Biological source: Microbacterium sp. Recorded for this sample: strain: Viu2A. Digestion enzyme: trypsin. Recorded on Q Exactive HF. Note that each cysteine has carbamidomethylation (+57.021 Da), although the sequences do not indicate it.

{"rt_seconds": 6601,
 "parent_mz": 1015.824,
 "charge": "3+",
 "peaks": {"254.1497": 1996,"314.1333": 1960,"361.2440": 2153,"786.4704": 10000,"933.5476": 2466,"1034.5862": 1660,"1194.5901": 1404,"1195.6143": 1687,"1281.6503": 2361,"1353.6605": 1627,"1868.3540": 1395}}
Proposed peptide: GLTVNSTSTPGFSPTDMASCTFPNTLTLK
Estimated probability: 60%
Measured neutral mass: 3044.450 Da
Peak identities:
* 254.1497 = b3-H2O
* 314.1333 = int(PTD)
* 361.2440 = y3
* 786.4704 = y7
* 933.5476 = y8
* 1034.5862 = y9
* 1281.6503 = y11